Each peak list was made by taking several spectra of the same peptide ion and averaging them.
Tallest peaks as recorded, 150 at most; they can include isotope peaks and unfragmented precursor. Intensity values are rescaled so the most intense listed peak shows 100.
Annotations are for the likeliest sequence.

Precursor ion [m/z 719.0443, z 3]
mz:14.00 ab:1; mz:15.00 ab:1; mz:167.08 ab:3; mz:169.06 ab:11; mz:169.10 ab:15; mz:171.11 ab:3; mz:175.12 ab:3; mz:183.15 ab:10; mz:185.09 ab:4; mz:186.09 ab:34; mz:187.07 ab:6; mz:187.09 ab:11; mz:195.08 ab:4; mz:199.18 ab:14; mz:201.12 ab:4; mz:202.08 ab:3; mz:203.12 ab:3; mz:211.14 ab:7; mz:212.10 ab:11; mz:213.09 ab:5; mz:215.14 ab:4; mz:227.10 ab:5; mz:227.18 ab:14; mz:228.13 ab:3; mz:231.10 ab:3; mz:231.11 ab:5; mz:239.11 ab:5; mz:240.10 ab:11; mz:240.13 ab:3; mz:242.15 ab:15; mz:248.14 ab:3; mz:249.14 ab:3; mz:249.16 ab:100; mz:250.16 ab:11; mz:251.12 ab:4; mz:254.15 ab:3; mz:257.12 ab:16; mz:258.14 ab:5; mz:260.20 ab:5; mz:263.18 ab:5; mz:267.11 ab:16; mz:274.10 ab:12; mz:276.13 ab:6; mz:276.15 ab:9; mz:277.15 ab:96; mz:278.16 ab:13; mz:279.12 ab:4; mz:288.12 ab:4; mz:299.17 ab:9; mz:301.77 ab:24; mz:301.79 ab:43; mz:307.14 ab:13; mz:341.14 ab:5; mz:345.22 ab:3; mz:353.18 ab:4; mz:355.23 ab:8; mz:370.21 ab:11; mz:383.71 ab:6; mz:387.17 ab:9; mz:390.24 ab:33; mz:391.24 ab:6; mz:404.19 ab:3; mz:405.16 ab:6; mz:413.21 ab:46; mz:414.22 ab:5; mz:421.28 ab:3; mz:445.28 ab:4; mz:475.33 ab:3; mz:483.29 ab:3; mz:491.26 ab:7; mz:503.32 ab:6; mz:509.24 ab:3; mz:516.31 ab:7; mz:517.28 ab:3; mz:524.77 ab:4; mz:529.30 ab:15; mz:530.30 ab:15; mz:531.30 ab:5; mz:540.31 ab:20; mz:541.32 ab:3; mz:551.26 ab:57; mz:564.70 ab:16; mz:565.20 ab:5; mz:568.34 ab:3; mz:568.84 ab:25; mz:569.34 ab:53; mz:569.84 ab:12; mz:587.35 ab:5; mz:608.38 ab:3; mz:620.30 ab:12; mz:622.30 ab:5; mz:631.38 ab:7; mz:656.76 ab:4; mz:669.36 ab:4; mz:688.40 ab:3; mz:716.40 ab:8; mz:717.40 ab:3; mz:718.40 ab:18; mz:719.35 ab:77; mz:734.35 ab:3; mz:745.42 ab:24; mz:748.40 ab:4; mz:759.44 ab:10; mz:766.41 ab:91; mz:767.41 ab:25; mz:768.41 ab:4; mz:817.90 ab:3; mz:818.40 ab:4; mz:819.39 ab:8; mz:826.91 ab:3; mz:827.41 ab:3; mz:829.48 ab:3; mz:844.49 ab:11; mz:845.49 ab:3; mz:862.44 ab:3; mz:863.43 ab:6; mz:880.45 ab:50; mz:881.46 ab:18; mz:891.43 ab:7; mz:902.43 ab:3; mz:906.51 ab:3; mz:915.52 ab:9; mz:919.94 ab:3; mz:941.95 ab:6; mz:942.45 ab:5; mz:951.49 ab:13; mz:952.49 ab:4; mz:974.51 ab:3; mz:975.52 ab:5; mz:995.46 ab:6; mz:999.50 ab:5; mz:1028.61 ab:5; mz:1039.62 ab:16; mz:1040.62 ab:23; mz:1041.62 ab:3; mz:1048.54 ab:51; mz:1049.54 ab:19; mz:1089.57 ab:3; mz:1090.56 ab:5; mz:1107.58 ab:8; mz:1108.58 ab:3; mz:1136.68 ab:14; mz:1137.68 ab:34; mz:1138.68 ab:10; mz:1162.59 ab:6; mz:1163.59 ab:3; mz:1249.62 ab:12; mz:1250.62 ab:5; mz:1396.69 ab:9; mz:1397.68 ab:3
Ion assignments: a2 249.16 | b2 277.15 | y6 766.41 | y9 1048.54 | y7 880.45 | y3 413.21 | int. AN 186.09 | b3 390.24 | y6 iso1 767.41 | y4 540.31 | y9 iso1 1049.54 | y7 iso1 881.46 | int. QQ 257.12 | int. HE 267.11 | int. LQ 242.15 | int. PA 169.10 | int. LL-CO 199.18 | int. LL 227.18 | b2 iso1 278.16 | y8 951.49 | y11 1249.62 | int. PEI[+14.0157]HE 620.30 | a2 iso1 250.16 | int. NP 212.10 | int. AN iso1 187.09 | int. LQQ 370.21 | b6 759.44 | y2 276.15 | y12 1396.69 | int. LLQ 355.23 | b9 1107.58 | int. PEI[+14.0157]H 491.26 | b5 631.38 | y7-NH3 863.43 | b3 iso1 391.24 | b4 503.32 | y10 1162.59 | y6++ 383.71 | int. QF 276.13 | int. NPE 341.14 | y2-H2O 258.14 | int. PE 227.10 | y11 iso1 1250.62 | y3 iso1 414.22 | b9-NH3 1090.56 | int. HE-CO 239.11 | b8-H2O 975.52 | y14-H2O++ iso1 818.40 | y8 iso1 952.49 | y5 669.36 | y6-H2O 748.40 | y6 iso2 768.41 | y9++ 524.77 | int. QF-CO 248.14 | y14++ 826.91 | b7 906.51 | y14-H2O++ 817.90 | y14++ iso1 827.41 | y12 iso1 1397.68 | int. SN 202.08 | b9 iso1 1108.58 | y7-H2O 862.44 | int. LQQF 517.28 | int. LLQQ 483.29 | int. QQF 404.19 | y4 iso1 541.32 | y10 iso1 1163.59 | int. PANPE 509.24 | a4 475.33 | b9-H2O 1089.57
Assignment: YLLLQQFSNPANPEI[+14.0157]HEK (99%)
Chemical formula: C99H151N25O29; Monoisotopic mass: 2154.1110 Da; Matched intensity: 55%; Source protein: Cysteine synthase A (cysK, P0ABK5); Protein positions: 138-155; Protein's organism: Escherichia coli; Residues whose order the peaks leave open: Y1-L2, E17-K18

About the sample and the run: The material is from Escherichia coli. Fragmentation was carried out by HCD.